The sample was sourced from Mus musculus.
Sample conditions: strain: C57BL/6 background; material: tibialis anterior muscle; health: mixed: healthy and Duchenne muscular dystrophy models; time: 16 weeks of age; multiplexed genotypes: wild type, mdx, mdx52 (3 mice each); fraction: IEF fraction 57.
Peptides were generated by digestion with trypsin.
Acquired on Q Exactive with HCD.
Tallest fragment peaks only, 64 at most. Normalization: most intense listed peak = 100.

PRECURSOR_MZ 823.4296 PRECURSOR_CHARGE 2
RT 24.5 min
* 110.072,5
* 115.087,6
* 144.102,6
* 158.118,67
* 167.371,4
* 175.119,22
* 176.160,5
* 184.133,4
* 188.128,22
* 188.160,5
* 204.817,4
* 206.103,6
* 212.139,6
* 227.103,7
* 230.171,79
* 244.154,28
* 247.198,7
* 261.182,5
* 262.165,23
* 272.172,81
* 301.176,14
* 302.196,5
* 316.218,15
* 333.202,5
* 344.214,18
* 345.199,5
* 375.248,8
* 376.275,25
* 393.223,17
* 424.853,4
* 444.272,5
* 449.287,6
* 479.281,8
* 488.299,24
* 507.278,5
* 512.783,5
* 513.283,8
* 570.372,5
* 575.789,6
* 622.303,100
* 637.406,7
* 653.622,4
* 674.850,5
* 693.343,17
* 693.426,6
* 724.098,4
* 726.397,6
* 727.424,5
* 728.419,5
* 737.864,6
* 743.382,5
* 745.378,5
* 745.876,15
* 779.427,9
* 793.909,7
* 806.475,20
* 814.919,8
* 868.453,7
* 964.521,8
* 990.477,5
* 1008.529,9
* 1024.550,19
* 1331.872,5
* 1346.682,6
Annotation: 175.119: y1 | 272.172: y2 | 727.424: y6 | 1024.550: y9 | 512.783: y9^2+ | 344.214: b1 | 507.278: b2 | 622.303: b3 | 693.343: b4 | 990.477: b7 | 316.218: a1 | 479.281: a2 | 814.919: prec-17^2+ | 230.171: tag ion
Putative IDs: {"[TMT6plex]-NYDAPEAVREPR": 0.99}
Modifications: a TMT 6/10/11-plex tag on the N-terminus; Monoisotopic mass: 1644.8423 Da; Precursor error: +1.4 ppm; Share of listed intensity explained: 44%; Backbone bonds with an ion: 8 of 11; Protein match: 85/88 kDa calcium-independent phospholipase A2 (Pla2g6, P97819); Position in protein: 602-613; Neutral mass: 1644.845 Da; Order not fixed by the main ion series: P5-E6, V8-E10